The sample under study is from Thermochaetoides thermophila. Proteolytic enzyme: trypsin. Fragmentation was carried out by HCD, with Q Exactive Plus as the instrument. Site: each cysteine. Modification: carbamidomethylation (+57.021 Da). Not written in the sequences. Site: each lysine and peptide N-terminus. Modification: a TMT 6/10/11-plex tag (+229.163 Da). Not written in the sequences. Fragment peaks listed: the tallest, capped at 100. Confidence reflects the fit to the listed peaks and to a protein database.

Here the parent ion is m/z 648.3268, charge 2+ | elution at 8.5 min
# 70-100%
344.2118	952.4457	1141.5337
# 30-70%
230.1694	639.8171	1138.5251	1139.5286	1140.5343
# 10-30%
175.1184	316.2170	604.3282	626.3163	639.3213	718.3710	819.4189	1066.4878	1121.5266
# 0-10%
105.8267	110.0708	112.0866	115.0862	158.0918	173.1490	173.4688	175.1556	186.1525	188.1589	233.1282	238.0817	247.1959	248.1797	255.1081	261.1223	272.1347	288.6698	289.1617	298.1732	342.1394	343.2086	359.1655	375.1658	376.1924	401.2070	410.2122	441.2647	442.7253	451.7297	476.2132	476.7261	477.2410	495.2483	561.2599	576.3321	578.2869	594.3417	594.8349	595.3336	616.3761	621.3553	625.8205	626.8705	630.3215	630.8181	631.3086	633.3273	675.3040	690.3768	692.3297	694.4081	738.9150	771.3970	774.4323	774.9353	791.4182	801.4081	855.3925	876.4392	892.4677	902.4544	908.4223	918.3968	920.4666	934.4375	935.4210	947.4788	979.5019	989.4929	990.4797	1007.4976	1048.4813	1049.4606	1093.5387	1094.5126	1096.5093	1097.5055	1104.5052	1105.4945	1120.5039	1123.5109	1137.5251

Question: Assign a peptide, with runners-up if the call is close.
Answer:
#1 NPYNTTSNR [high]

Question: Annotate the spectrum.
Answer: 952.4457 (y8); 344.2118 (b1); 230.1694 (tag ion); 639.8171 (precursor-NH3++); 316.2170 (a1); 175.1184 (y1); 718.3710 (b4); 639.3213 (precursor-H2O++); 604.3282 (b3); 819.4189 (b5); 692.3297 (y6); 855.3925 (y7); 920.4666 (b6); 935.4210 (y8-NH3); 272.1347 (y2-NH3); 1007.4976 (b7); 578.2869 (y5); 112.0866 (imm R-NH3); 675.3040 (y6-NH3); 359.1655 (y3-NH3); 477.2410 (y4); 158.0918 (y1-NH3); 576.3321 (a3); 934.4375 (y8-H2O); 376.1924 (y3); 375.1658 (int. PYN); 441.2647 (b2); 902.4544 (b6-H2O); 233.1282 (int. PY-CO); 791.4182 (a5); 989.4929 (b7-H2O); 801.4081 (b5-H2O); 690.3768 (a4); 990.4797 (b7-NH3); 1104.5052 (b8-NH3); 289.1617 (y2); 979.5019 (a7); 261.1223 (int. PY); 476.7261 (y8++); 561.2599 (y5-NH3); 892.4677 (a6); 476.2132 (int. PYNT)

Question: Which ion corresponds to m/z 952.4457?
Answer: You are looking at y8 at m/z 952.4457, which corresponds to the last 8 residues (PYNTTSNR), charge 1+.

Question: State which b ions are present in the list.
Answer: b1, b2, b3, b4, b5, b6 and b7.